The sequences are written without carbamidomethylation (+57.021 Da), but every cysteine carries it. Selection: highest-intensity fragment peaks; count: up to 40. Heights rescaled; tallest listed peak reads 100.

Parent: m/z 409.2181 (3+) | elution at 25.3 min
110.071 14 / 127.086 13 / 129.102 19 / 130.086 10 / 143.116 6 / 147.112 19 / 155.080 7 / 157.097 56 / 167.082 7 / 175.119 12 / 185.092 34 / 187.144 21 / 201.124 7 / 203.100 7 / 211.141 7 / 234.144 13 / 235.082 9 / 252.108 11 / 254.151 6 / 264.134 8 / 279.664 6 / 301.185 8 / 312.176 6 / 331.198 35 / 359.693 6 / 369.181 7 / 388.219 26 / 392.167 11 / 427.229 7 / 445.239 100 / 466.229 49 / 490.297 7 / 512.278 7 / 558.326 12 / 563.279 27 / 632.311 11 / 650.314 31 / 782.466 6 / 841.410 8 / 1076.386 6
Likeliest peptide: SPPLTGDLGGPSK (0.99)
Error: -2.1 ppm
Matched intensity: 63%
Backbone bonds with an ion: 7 of 12
Stretches of unproven order: S1-P2, P3-D7
What each peak is: 147.112 is y1 +K; 234.144 is y2 +S; 331.198 is y3 +P; 388.219 is y4 +G; 445.239 is y5 +G; 558.326 is y6 +L; 279.664 is y6 2+; 185.092 is b2 +SP; 129.102 is y1-H2O; 130.086 is y1-NH3; 427.229 is y5-H2O; 512.278 is y11-H2O 2+; 167.082 is b2-H2O; 264.134 is b3-H2O; 650.314 is b7-H2O; 157.097 is a2; 254.151 is a3; 127.086 is int(GP-CO); 155.080 is int(GP)

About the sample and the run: Sample details: run type: standard. MS2 fragmentation method: HCD. Material: synthetic peptides.